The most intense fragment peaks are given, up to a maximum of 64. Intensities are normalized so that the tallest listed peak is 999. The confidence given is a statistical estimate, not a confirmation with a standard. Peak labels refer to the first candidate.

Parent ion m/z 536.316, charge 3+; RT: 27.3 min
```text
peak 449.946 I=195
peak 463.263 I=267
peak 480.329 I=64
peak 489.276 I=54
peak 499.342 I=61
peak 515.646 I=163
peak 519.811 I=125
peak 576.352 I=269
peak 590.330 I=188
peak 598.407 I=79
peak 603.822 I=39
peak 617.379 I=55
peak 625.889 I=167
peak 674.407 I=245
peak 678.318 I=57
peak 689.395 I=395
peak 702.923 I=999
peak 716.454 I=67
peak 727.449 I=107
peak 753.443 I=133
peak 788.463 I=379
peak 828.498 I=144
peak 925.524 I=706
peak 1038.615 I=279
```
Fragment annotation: 449.946 [y12+++] | 463.263 [y8++] | 489.276 [y4] | 519.811 [y9++] | 576.352 [y10++] | 590.330 [y5] | 617.379 [y11-NH3++] | 625.889 [y11++] | 674.407 [y12++] | 689.395 [y6] | 702.923 [y13++] | 753.443 [y14++] | 788.463 [y7] | 925.524 [y8] | 1038.615 [y9]
Call: TTGPVLIHVVTEKGR (confident, 99%)
Share of listed intensity explained: 85%
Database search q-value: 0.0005
Observed mass: 1605.926 Da
Order not shown by the fragments: E12-R15

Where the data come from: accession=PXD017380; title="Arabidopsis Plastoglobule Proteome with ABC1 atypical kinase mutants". The origin of the sample is Arabidopsis thaliana. Sample conditions: strain: Col-0; time: 2.5 weeks growth; medium: soil, 16 hour photoperiod. enzyme=trypsin. Instrument | Q Exactive.